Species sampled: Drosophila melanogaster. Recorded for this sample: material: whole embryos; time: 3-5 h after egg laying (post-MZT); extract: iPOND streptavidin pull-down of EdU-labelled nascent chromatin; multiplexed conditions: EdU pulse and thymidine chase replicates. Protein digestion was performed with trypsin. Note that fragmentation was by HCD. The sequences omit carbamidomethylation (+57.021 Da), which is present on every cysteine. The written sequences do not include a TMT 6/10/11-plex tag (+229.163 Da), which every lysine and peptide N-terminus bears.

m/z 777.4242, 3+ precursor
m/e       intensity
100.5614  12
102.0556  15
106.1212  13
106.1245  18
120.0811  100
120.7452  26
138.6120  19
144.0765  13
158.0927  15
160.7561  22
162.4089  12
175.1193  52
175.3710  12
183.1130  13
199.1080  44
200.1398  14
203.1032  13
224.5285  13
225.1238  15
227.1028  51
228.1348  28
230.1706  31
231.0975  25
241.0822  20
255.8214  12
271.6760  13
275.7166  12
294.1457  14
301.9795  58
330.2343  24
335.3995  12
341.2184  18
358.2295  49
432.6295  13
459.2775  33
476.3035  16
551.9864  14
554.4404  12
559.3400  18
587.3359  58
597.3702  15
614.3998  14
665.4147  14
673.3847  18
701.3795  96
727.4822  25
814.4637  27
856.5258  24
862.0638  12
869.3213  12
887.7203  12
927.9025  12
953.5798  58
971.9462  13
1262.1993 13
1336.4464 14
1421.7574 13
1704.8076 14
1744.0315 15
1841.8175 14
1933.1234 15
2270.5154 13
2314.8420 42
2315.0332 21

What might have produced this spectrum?
QTQNITEEGFPEINLLVR
How sure: 99%

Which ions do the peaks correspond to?
| m/z | ion |
|---|---|
| 102.0556 | Imm-E |
| 120.0811 | Imm-F |
| 158.0927 | y1-NH3 |
| 175.1193 | y1 |
| 199.1080 | internal PE-CO |
| 200.1398 | internal NI-CO |
| 203.1032 | internal TE-CO |
| 227.1028 | internal PE |
| 228.1348 | internal NI |
| 230.1706 | whole tag |
| 231.0975 | internal TE |
| 330.2343 | a1 |
| 341.2184 | internal INL |
| 358.2295 | b1 |
| 459.2775 | b2 |
| 559.3400 | a3 |
| 587.3359 | b3 |
| 597.3702 | y5-NH3 |
| 614.3998 | y5 |
| 673.3847 | a4 |
| 701.3795 | b4 |
| 727.4822 | y6 |
| 814.4637 | b5 |
| 856.5258 | y7 |
| 953.5798 | y8 |

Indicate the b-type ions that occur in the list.
b1, b2, b3, b4 and b5.

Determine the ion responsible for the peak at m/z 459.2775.
m/z 459.2775, ion b2, the first 2 residues (QT), charge 1+.

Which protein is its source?
FACT complex subunit spt16 (dre4, Q8IRG6), residues 92 to 109.

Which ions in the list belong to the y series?
y1, y5, y6, y7 and y8.